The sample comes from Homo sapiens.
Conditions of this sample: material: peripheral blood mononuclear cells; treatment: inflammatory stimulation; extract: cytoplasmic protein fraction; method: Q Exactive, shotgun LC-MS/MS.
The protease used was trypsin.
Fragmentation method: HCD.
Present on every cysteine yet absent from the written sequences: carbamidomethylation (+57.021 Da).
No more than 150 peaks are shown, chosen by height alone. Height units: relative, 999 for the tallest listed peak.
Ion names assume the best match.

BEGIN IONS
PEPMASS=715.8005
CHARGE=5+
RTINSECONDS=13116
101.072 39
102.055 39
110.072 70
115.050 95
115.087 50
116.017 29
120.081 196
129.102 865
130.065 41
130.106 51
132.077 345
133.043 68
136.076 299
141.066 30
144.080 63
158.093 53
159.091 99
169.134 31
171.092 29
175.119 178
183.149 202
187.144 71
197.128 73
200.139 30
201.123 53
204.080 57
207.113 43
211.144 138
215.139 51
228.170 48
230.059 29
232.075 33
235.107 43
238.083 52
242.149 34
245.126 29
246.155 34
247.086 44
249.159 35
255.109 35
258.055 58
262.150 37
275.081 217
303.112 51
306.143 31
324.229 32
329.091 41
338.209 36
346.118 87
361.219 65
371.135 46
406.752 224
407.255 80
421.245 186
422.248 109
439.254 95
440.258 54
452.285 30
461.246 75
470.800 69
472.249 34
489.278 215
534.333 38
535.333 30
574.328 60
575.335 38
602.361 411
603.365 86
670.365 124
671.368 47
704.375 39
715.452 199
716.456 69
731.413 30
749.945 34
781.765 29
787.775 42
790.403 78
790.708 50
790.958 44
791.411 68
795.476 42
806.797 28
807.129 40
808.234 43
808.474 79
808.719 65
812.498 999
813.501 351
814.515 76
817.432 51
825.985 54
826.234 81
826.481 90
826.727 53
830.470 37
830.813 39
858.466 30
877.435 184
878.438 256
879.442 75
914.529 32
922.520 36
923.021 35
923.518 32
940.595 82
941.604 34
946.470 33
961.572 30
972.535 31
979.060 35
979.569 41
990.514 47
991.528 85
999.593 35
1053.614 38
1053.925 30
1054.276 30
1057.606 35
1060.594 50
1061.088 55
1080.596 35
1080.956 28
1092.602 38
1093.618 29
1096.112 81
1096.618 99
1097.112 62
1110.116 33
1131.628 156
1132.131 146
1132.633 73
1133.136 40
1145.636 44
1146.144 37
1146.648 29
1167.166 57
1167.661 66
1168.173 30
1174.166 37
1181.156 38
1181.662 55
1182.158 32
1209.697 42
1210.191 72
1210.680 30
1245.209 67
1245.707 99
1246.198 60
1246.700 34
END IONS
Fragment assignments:
| m/z | ion |
|---|---|
| 175.119 | y1 |
| 262.150 | y2 |
| 361.219 | y3 |
| 489.278 | y4 |
| 602.361 | y5 |
| 812.498 | y7 |
| 406.752 | y7^2 |
| 940.595 | y8 |
| 470.800 | y8^2 |
| 961.572 | y22^3 |
| 1053.614 | y24^3 |
| 275.081 | b2 |
| 346.118 | b3 |
| 158.093 | y1-NH3 |
| 245.126 | y2-NH3 |
| 472.249 | y4-NH3 |
| 795.476 | y7-NH3 |
| 258.055 | b2-NH3 |
| 329.091 | b3-NH3 |
| 247.086 | a2 |
| 303.112 | int. CAA |
| 306.143 | int. AAY |
| 324.229 | int. PLL |
| 452.285 | int. PLLQ |
| 101.072 | immonium Q |
| 120.081 | immonium F |
| 133.043 | immonium C(cam) |
| 136.076 | immonium Y |
| 159.091 | immonium W |
| 407.255 | y7^2 13C |
| 603.365 | y5 13C |
| 813.501 | y7 13C |
| 941.604 | y8 13C |
Proposed peptide: NCAAYLKLRNWQWWRLFTKVKPLLQVSR
Estimated probability: 90%
Modified residues: only the fixed ones
Chemical formula: C168H260N48O37S
Theoretical neutral mass: 3573.9660 Da
Mass error: +0.0 ppm
Share of listed intensity explained: 35%
Cleavages seen: 11 of 27
From protein: Myosin-9 (MYH9, P35579)
Taxon: Homo sapiens
Neutral mass: 3573.966 Da